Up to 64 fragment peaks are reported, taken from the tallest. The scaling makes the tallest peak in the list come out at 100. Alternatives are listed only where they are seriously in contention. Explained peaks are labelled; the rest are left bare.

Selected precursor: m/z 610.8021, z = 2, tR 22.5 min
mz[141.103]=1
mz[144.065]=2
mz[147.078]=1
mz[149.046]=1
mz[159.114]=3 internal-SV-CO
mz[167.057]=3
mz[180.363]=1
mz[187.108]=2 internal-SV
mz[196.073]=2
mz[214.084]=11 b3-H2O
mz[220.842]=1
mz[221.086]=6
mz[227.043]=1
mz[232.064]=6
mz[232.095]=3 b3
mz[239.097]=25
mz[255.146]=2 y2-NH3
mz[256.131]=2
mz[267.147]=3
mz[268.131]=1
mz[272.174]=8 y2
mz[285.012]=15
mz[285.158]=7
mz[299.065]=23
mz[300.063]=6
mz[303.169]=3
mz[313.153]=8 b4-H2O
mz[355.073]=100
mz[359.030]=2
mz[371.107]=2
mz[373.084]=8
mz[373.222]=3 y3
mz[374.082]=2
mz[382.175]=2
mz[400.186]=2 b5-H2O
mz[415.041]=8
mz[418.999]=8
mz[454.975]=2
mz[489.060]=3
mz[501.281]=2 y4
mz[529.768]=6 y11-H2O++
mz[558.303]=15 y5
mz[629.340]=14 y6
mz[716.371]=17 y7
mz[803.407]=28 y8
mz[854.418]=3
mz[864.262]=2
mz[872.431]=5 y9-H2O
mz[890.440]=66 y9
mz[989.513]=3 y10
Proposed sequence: GSSVSSSAGQTPR
P(correct): 99%
Other candidates: -
Modified residues: none | Monoisotopic mass: 1219.5793 Da | Explained intensity: 44% | Backbone bonds with an ion: 9 of 12 | Protein match: Rab11 family-interacting protein 4 (RAB11FIP4, Q86YS3) | Protein's organism: Homo sapiens | Order not fixed by the main ion series: G1-S3, P12-R13

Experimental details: The sample is from Homo sapiens. The fragmentation method was HCD.